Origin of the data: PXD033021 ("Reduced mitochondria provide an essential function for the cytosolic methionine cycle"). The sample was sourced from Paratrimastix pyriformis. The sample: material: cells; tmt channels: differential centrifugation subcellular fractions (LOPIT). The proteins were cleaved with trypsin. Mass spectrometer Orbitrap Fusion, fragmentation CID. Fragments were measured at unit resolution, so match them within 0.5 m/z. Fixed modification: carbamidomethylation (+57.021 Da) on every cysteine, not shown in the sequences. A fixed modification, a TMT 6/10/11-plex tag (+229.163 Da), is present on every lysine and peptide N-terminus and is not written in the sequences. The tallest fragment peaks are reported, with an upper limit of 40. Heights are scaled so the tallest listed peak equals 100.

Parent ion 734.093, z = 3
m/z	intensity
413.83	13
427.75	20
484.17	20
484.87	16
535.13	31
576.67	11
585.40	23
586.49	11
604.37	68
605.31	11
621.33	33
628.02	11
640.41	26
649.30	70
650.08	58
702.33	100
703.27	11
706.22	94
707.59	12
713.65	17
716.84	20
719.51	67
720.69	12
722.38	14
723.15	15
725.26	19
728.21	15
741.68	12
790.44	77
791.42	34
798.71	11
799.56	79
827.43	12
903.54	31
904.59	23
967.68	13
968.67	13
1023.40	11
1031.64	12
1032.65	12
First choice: RQQVLLTTQLADGTLSAR
Conf.: secure, 99%
Modified residues: only the fixed ones
Chemical formula: C91[13C]4H167N28[15N]O30
Cleavages seen: 9 of 17
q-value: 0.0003
Source protein: PH domain-containing protein (PAPYR_3037, A0ABQ8UTV2)
Precursor neutral mass: 2199.257 Da
Ion assignments:
413.83	13	?
427.75	20	b5^2
484.17	20	?
484.87	16	?
535.13	31	b7^2
576.67	11	?
585.40	23	b8^2
586.49	11	?
604.37	68	y6
605.31	11	y6 13C
621.33	33	?
628.02	11	?
640.41	26	b9-H2O^2
649.30	70	b9^2
650.08	58	?
702.33	100	?
703.27	11	?
706.22	94	b10^2
707.59	12	?
713.65	17	?
716.84	20	?
719.51	67	y7
720.69	12	y7 13C
722.38	14	?
723.15	15	?
725.26	19	?
728.21	15	p-H2O^3
741.68	12	b11^2 or b4
790.44	77	y8
791.42	34	y8 13C
798.71	11	?
799.56	79	?
827.43	12	b13^2
903.54	31	y9
904.59	23	y9 13C
967.68	13	b6
968.67	13	?
1023.40	11	?
1031.64	12	y10
1032.65	12	?